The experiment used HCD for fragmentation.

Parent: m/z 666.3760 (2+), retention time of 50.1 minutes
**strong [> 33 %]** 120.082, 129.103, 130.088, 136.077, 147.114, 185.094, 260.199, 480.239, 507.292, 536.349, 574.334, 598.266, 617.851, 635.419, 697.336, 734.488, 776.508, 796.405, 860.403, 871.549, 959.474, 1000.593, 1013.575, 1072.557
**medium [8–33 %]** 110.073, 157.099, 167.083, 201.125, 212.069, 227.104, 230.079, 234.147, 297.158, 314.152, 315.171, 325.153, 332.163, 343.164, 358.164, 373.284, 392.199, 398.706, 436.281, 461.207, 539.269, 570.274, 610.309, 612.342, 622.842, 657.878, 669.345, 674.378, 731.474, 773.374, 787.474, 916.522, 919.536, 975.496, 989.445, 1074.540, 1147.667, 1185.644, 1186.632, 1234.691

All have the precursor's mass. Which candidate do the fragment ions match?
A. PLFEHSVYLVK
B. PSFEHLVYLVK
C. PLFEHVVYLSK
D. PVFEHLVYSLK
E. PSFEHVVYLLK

The peptide is PSFEHVVYLLK (E). b and y ions that find a matching peak: 4 for A, 14 for B, 5 for C, 7 for D and 24 for E.

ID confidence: very high, 99%
Matched peaks: y1 147.114, y2 260.199, y3 373.284, y4 536.349, y5 635.419, y6 734.488, y7 871.549, y7^2+ 436.281, y8 1000.593, y9 1147.667, y9^2+ 574.334, y10 1234.691, y10^2+ 617.851, b2 185.094, b3 332.163, b4 461.207, b5 598.266, b6 697.336, b7 796.405, b7^2+ 398.706, b8 959.474, b8^2+ 480.239, b9 1072.557, b10 1185.644, y1-H2O 129.103, y1-NH3 130.088, b2-H2O 167.083, b3-H2O 314.152, a2 157.099, a5 570.274, a6 669.345, imm. H 110.073, imm. F 120.082, imm. Y 136.077